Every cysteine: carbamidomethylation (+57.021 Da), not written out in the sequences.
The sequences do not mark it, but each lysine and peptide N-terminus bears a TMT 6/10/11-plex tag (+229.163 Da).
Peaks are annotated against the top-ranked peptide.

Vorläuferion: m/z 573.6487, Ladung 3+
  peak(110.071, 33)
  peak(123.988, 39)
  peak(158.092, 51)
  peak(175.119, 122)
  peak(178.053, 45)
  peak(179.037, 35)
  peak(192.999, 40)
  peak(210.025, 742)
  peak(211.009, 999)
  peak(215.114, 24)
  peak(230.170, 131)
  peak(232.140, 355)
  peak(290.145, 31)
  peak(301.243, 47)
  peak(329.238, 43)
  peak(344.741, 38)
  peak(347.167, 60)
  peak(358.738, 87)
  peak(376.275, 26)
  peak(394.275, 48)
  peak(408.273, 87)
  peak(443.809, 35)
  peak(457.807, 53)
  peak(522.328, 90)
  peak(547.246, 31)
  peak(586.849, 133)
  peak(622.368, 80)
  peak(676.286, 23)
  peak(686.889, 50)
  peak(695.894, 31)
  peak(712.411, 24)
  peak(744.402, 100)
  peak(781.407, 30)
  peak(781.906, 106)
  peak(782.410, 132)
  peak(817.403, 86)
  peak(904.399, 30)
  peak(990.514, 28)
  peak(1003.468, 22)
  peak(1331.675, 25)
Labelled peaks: [(175.119, "y_1"), (232.140, "y_2"), (347.167, "y_3"), (547.246, "y_5"), (676.286, "y_6"), (904.399, "y_8"), (1003.468, "y_9"), (358.738, "b_2²⁺"), (408.273, "b_3²⁺"), (457.807, "b_4²⁺"), (522.328, "b_5²⁺"), (586.849, "b_6²⁺"), (622.368, "b_7²⁺"), (686.889, "b_8²⁺"), (744.402, "b_9²⁺"), (158.092, "y_1-NH3"), (215.114, "y_2-NH3"), (230.170, "tag ion")]
Assignment: KEVVEEAEN[Deamidated]GR, probability 0.99
Molecular formula: C67[13C]8H125N17[15N]2O26
Monoisotopic mass: 1717.9252 Da
Mass error: -0.6 ppm
Explained intensity: 36%
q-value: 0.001
Source protein: Prothymosin alpha (Ptma, P26350)
Taxon: Mus musculus
Neutral mass: 1717.924 Da

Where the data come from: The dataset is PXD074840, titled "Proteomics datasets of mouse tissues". Sample organism: Mus musculus. The sample: strain: C57BL/6N; sex: male and female mixed in TMT set. Enzyme: trypsin. Fragmentation was carried out by HCD, with Orbitrap Exploris 240 as the instrument.